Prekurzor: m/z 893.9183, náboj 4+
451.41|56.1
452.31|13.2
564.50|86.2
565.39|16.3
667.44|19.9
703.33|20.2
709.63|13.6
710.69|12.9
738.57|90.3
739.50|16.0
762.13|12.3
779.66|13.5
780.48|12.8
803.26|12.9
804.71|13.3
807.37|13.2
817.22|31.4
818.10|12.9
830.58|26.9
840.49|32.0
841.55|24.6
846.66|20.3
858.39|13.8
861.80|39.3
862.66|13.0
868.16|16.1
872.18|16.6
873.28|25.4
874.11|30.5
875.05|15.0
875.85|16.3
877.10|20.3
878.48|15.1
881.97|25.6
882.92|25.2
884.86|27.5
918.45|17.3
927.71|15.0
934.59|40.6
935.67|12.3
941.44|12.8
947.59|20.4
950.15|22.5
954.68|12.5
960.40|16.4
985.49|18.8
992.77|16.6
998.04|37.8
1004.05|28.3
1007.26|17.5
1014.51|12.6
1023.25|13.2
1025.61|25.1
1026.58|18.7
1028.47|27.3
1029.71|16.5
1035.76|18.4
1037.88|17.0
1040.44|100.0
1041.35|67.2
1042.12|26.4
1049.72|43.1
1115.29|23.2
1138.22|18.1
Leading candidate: ESPC[Carbamidomethyl]TQSQDSC[Carbamidomethyl]SLQASDSEPVGLC[Carbamidomethyl]QGSLIK[TMTpro], very likely
Mods: carbamidomethylation on C4, carbamidomethylation on C11, carbamidomethylation on C24 and a TMTpro tag on K30 | Elemental formula: C138[13C]7H239N39[15N]2O57S3 | Intensity explained: 33% | Backbone bonds with an ion: 7 of 29 | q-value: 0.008 | Species: Rattus norvegicus | Measured neutral mass: 3571.644 Da | Order not fixed by the main ion series: E1-Q6, S7-Q8, D9-A15, S16-D17, S18-E19, P20-L28
Peak annotations: y1+ = 451.41, y1+ iso1 = 452.31, y2+ = 564.50, y2+ iso1 = 565.39, b6+ = 703.33, y11++ = 738.57, b15++ = 840.49, y13++ = 846.66, b8+ = 918.45, b17++ = 941.44, y15++ = 947.59, b19-H2O++ = 1040.44, b19++ = 1049.72

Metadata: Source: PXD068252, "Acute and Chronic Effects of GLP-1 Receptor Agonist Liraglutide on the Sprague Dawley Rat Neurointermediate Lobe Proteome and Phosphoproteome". Taxonomy: Rattus norvegicus. Study of how the GLP-1 receptor agonist liraglutide changes the proteome and phosphoproteome of the rat neurointermediate lobe of the pituitary. Male and female rats received liraglutide or saline vehicle, either once (4 h) or daily for 14 days. Samples were TMT-labelled, pooled and fractionated. Trypsin digestion, TMTpro 16-plex labelling, high pH reversed-phase fractionation (20 fractions), optional TiO2/FeNTA phosphopeptide enrichment, nano-LC-MS/MS on Orbitrap Fusion Lumos. The digesting enzyme was trypsin. Fragment spectra were generated by CID and measured on Orbitrap Fusion Lumos. Expect fragment mass errors of up to 0.5 m/z.